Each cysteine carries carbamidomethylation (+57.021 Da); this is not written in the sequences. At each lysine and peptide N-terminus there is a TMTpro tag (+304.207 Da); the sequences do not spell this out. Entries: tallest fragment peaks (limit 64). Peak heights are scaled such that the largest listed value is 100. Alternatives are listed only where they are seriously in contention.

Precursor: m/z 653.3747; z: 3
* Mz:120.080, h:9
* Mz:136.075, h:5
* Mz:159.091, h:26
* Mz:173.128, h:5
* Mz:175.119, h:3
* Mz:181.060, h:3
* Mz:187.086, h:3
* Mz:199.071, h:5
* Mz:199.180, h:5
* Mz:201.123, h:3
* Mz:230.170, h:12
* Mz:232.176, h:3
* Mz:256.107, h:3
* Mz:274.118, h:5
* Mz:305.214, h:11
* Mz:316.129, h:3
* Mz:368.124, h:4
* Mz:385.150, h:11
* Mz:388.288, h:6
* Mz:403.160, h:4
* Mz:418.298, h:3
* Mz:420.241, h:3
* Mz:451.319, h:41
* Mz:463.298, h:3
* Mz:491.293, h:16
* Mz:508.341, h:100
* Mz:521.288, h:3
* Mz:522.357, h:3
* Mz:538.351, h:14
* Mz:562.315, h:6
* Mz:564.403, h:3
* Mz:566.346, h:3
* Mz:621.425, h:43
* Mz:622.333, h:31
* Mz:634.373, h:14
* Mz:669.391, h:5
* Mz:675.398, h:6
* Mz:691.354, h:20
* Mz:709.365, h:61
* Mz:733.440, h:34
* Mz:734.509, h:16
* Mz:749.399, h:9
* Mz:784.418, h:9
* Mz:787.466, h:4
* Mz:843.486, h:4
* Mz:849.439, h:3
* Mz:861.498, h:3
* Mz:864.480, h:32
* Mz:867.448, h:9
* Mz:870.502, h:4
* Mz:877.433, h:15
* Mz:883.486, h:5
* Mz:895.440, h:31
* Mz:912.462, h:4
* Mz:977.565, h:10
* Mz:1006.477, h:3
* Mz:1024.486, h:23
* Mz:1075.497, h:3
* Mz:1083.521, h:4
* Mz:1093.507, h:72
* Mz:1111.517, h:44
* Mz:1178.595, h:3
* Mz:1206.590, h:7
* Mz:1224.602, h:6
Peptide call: WMSWESILLGK
Chance of being right: 0.99
Modified residues: only the fixed ones
Molecular formula: C80[13C]14H146N16[15N]4O22S
Monoisotopic mass: 1957.0992 Da
Precursor mass error: +1.5 ppm
Explained intensity: 71%
Protein match: Discoidin domain-containing receptor 2 (Ddr2, Q62371)
Position in protein: 752-762
Residues the ladder does not order: none
Fragment annotation:
y1+ 451.32
y2+ 508.34
y3+ 621.43
y4+ 734.51
b1+ 491.29
b2+ 622.33
b3+ 709.37
b4+ 895.44
b5+ 1024.49
b6+ 1111.52
b7+ 1224.60
b3-H2O+ 691.35
b4-H2O+ 877.43
b5-H2O+ 1006.48
b6-H2O+ 1093.51
b7-H2O+ 1206.59
a1+ 463.30
a4+ 867.45
a6+ 1083.52
internal SI-CO 173.13
internal SI 201.12
internal SW-H2O 256.11
internal SW 274.12
internal WE 316.13
internal SWE-H2O 385.15
internal SWE 403.16
imm W 159.09
intact tag 305.21

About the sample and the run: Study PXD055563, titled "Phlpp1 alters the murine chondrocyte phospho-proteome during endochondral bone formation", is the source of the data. Organism: Mus musculus. Conditions of this sample: material: chondrocytes; extract: total protein (unenriched); fraction: 03. Proteolytic enzyme: trypsin. MS/MS acquired on Orbitrap Fusion Lumos.